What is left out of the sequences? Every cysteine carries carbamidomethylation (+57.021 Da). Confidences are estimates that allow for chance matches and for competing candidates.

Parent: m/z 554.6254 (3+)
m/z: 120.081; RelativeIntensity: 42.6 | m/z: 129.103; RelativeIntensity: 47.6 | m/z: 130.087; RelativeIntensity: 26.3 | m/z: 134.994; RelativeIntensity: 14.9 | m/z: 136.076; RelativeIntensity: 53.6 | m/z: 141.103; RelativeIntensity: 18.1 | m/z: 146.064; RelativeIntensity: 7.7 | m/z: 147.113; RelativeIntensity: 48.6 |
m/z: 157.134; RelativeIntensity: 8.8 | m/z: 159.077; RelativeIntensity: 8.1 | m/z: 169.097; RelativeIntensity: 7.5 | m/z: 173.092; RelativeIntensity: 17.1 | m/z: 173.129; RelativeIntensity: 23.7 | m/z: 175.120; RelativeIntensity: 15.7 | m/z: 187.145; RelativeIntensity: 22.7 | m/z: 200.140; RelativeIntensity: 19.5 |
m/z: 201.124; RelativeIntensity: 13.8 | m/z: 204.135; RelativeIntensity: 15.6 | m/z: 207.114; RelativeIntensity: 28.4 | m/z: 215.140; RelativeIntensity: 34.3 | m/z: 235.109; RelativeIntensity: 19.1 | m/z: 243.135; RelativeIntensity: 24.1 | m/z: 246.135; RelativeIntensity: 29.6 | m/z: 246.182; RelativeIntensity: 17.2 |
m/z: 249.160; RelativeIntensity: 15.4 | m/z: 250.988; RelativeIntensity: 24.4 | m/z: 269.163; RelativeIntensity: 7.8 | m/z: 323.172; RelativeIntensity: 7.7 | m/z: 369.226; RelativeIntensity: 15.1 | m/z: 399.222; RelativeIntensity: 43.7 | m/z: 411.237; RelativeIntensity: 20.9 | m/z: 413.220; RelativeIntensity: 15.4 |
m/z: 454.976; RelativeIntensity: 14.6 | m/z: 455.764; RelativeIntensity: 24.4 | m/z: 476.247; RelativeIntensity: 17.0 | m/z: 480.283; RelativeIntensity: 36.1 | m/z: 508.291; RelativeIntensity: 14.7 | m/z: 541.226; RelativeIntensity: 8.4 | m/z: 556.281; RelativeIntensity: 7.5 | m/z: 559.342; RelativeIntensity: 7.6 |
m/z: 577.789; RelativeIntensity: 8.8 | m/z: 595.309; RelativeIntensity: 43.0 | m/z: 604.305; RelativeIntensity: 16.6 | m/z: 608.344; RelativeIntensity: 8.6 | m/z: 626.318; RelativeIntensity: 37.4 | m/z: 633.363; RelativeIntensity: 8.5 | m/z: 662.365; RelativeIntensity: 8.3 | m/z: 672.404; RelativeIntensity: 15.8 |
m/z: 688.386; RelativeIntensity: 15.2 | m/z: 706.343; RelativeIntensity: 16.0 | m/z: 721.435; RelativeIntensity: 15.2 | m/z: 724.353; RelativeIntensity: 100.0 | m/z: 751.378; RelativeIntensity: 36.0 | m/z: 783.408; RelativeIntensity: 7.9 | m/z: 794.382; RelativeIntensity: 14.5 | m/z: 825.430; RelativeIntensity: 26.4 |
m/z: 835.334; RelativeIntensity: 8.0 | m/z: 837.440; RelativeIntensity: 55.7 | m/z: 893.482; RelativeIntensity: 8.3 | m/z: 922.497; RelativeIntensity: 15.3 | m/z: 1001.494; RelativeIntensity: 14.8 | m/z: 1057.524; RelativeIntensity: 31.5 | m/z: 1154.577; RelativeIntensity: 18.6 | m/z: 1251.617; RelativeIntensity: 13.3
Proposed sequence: PAKNPPGYLEDSFVK - 0.99
Modified residues: none | Chemical formula: C77H116N18O23 | Mass error: +5.0 ppm | Bond coverage: 11 of 14 | Species: Homo sapiens
Fragment annotation:
ion	m/z
F immonium	120.08
y1-18	129.10
y1-17	130.09
Y immonium	136.08
a2	141.10
y1	147.11
b2	169.10
internal AK	200.14
internal SF-28	207.11
internal LE-28	215.14
internal SF	235.11
internal LE	243.14
b5-17^2+	246.14
y2	246.18
b7-17^2+	323.17
b4	411.24
b8^2+	413.22
y4	480.28
b5	508.29
y10^2+	577.79
y5	595.31
y11^2+	626.32
b7	662.37
y6-18	706.34
y6	724.35
b8	825.43
y7	837.44
y9	1057.52
y10	1154.58
y11	1251.62

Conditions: The sample under study is from Homo sapiens. Fragmented by HCD.